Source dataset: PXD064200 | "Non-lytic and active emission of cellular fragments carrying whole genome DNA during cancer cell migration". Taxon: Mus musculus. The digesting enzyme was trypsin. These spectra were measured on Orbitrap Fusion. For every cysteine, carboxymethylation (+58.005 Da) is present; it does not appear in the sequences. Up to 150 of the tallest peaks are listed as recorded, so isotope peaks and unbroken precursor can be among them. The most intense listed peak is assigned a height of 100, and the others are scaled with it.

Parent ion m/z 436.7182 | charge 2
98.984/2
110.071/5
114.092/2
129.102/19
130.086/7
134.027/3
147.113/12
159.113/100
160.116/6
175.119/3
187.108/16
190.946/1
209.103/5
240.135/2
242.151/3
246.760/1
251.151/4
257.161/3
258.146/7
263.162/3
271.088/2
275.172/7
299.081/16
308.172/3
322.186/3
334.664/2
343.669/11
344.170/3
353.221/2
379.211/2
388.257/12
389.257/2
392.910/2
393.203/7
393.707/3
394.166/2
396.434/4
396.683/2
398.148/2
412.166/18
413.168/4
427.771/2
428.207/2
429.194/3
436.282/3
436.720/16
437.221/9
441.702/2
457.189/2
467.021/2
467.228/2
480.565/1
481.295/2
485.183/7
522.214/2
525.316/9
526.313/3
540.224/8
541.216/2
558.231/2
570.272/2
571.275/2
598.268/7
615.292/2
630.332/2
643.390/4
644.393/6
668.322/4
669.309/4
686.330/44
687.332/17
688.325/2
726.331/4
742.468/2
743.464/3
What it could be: {"SVCHLQK": "very high"}
PTMs: only the fixed ones; Calculated monoisotopic mass: 871.4222 Da; Share of listed intensity explained: 82%; Protein match: Annexin A2 (Anxa2, P07356); Residues: 221-227
What each peak is: 110.071 is H immonium | 129.102 is y1-H2O | 130.086 is y1-NH3 | 147.113 is y1 | 159.113 is a2 | 160.116 is a2 isotope | 187.108 is b2 | 242.151 is int(LQ) | 251.151 is int(HL) | 257.161 is y2-H2O | 258.146 is y2-NH3 | 263.162 is y4++ | 271.088 is int(CH-CO) | 275.172 is y2 | 299.081 is int(CH) | 343.669 is y5++ | 344.170 is y5++ isotope | 379.211 is int(HLQ) | 388.257 is y3 | 389.257 is y3 isotope | 393.203 is y6++ | 393.707 is y6++ isotope | 398.148 is int(VCH) | 412.166 is int(CHL) | 413.168 is int(CHL) isotope | 428.207 is parent-NH3++ | 436.720 is parent++ | 437.221 is parent++ isotope | 457.189 is a4 | 485.183 is b4 | 525.316 is y4 | 540.224 is int(CHLQ) | 570.272 is a5 | 598.268 is b5 | 669.309 is y5-NH3 | 686.330 is y5 | 687.332 is y5 isotope | 726.331 is b6